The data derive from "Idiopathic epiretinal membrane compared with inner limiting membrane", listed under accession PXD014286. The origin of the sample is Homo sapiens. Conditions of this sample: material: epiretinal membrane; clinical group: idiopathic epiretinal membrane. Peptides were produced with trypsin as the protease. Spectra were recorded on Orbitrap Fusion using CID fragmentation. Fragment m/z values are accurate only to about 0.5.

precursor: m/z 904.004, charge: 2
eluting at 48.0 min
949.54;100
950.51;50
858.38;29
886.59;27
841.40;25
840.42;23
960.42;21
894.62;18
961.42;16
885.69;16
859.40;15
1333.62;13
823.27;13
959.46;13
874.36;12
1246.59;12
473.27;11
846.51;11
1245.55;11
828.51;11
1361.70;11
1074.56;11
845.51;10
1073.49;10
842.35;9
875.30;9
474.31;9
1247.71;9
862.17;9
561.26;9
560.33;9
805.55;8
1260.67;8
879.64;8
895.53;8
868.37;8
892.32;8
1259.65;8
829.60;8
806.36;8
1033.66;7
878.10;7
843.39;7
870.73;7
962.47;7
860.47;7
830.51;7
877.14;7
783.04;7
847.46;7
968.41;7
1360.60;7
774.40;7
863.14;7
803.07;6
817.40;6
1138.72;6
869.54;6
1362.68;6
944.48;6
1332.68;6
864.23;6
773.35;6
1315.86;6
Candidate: SDNLLDSIPGPLPLSLR
Estimated probability: 60%
Other contenders: none of these - 40%
Labelled peaks:
y9	949.54
y15^2	803.07
b8	858.38
b8-18	840.42
b8-17	841.40
b8-17 M+1	842.35
b8 M+1	859.40
y9 M+1	950.51